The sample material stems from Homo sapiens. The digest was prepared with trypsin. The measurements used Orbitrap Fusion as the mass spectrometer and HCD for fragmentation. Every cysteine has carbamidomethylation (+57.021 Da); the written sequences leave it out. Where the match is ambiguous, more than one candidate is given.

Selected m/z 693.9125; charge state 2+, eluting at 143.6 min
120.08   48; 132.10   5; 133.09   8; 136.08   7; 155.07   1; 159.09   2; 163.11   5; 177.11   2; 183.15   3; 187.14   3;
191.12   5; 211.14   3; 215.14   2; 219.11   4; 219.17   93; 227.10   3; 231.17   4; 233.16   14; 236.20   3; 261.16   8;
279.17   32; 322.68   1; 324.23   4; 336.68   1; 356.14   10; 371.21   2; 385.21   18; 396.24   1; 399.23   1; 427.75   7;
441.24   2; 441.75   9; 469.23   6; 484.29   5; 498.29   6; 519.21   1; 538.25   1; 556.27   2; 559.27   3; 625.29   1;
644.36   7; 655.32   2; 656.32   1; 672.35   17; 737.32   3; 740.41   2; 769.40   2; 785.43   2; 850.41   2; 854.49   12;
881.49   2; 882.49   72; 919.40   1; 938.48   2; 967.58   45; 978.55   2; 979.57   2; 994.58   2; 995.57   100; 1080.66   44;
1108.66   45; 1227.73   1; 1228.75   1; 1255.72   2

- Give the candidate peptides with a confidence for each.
  LRECLPLIIFL 99%

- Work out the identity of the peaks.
  y1 = 132.10, y2 = 279.17, b3 = 399.23, b4 = 559.27, b5 = 672.35, b5^2+ = 336.68, b6 = 769.40, b6^2+ = 385.21, b7 = 882.49, b7^2+ = 441.75, b8 = 995.57, b8^2+ = 498.29, b9 = 1108.66, b10 = 1255.72, y2-H2O = 261.16, b5-NH3 = 655.32, b8-NH3 = 978.55, a5 = 644.36, a7 = 854.49, a8 = 967.58, a9 = 1080.66, a10 = 1227.73, int LP-CO = 183.15, int LP = 211.14, int LPL = 324.23, Imm-F = 120.08

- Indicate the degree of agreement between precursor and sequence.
  The error is 0.0 ppm relative to the theoretical m/z of 693.9125.

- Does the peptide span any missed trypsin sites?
  Yes, 1; the enzyme did not cut after R2.